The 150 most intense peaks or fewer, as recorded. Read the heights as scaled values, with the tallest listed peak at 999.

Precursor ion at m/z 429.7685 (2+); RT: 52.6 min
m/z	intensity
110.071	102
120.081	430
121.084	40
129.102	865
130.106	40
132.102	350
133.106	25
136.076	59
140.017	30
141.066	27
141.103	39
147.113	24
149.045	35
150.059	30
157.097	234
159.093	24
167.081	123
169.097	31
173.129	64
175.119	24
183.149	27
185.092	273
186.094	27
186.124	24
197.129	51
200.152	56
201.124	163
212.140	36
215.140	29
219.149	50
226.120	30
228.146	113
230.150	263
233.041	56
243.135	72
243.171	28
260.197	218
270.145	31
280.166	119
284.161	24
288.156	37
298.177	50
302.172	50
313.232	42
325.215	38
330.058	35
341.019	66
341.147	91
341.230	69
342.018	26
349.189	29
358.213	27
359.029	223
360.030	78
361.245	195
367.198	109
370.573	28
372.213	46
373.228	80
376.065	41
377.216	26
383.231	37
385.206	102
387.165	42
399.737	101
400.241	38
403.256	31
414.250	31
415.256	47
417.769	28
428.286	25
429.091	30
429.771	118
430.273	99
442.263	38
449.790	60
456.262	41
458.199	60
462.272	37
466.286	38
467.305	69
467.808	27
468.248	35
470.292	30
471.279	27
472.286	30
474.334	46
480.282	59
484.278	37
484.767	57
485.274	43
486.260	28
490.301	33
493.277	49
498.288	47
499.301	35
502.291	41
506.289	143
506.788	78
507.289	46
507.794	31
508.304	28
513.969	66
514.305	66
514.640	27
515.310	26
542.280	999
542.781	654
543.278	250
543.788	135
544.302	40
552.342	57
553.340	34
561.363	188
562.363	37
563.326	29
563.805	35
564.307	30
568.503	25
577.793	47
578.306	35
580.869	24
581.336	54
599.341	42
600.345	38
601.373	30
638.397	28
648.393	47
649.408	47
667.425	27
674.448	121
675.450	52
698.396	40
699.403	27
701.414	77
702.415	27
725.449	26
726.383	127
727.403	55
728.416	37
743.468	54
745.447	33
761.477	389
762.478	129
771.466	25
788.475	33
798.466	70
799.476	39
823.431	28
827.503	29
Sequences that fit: {"PSLSITKL": "99%"}
Mods: none
Calculated monoisotopic mass: 857.5222 Da
Error: +0.3 ppm
Matched intensity: 28%
Backbone bonds with an ion: 7 of 7
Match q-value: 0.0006
Measured neutral mass: 857.522 Da
Order not shown by the fragments: none
Interpreted peaks:
132.102: y1
133.106: y1 iso1
157.097: a2
167.081: b2-H2O
185.092: b2
186.094: b2 iso1
243.171: y2-NH3
260.197: y2
270.145: SLS-H2O internal
280.166: b3-H2O
284.161: SIT-H2O internal
288.156: SLS internal
298.177: b3
302.172: SIT internal
361.245: y3
367.198: b4-H2O
385.206: b4
415.256: LSIT internal
429.771: p²⁺
430.273: p²⁺ iso1
474.334: y4
480.282: b5-H2O
498.288: b5
561.363: y5
562.363: y5 iso1
581.336: b6-H2O
599.341: b6
674.448: y6
675.450: y6 iso1
743.468: y7-H2O
761.477: y7
762.478: y7 iso1

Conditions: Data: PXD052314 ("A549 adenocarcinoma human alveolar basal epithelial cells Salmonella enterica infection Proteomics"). Organisms in this study: Escherichia coli and Homo sapiens. Conditions of this sample: strain: A549; material: cells. The spectra come from peptides that were not subjected to protease digestion. Instrument = Orbitrap Exploris 480; fragmentation = HCD.